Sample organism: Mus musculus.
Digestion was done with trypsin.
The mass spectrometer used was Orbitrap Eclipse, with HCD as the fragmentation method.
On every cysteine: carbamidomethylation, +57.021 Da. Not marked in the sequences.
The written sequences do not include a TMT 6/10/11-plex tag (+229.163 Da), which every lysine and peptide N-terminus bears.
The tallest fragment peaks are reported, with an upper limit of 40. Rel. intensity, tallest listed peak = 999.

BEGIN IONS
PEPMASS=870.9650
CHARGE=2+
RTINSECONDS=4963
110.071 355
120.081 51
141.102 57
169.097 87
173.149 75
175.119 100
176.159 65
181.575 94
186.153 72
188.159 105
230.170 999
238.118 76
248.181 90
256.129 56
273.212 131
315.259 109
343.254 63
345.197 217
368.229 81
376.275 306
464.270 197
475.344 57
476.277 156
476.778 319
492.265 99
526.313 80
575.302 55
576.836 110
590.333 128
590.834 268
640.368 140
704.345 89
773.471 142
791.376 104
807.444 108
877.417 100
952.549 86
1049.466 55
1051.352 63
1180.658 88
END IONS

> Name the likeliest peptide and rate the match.
DFM[Oxidation]ESLPNSVK
Match confidence: 99%

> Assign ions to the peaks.
120.081 = imm F; 230.170 = tag ion; 345.197 = b1; 376.275 = y1; 464.270 = a2; 475.344 = y2; 492.265 = b2; 575.302 = b3-CH4SO; 704.345 = b4-CH4SO; 773.471 = y5; 791.376 = b5-CH4SO
Likely also present: KYSDVEVPASVTGHSFASDGDSGTCSPLR, charge 4, m/z 871.93; its peaks: 175.119 = y1; 877.417 = y8; 952.549 = b4; 1049.466 = y10; 1180.658 = b6